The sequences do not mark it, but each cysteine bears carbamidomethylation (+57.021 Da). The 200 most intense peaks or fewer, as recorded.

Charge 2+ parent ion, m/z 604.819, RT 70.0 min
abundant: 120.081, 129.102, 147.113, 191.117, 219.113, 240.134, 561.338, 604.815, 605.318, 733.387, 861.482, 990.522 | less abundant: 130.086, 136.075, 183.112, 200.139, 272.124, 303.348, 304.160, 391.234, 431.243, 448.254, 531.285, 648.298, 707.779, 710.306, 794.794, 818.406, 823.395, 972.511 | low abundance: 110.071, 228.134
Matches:
#1 FAEKGDLGPFK	very high
Formula: C57H85N13O16
Calculated mass: 1207.6237 Da
Backbone bonds with an ion: 8 of 10
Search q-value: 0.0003
From protein: Quinone-reactive Ni/Fe-hydrogenase large chain (NAMH_0575, B9L8N3)
Precursor neutral mass: 1207.623 Da
Peak assignments: 120.081 -> imm F, 129.102 -> y1-H2O, 130.086 -> y1-NH3, 147.113 -> y1, 191.117 -> a2, 219.113 -> b2, 391.234 -> y3, 431.243 -> y8++, 448.254 -> y4, 531.285 -> y10++, 561.338 -> y5, 604.815 -> p++, 605.318 -> p++ M+1, 648.298 -> b6, 733.387 -> y7, 818.406 -> b8, 861.482 -> y8, 972.511 -> y9-H2O, 990.522 -> y9

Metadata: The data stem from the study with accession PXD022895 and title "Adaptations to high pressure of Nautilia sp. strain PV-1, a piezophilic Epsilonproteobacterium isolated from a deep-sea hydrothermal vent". The biological material was derived from Nautilia sp. PV-1. Sample details: strain: PV-1; material: cells; genome: NZ_CP026530. Proteins were proteolysed with trypsin. Acquisition instrument: Q Exactive HF.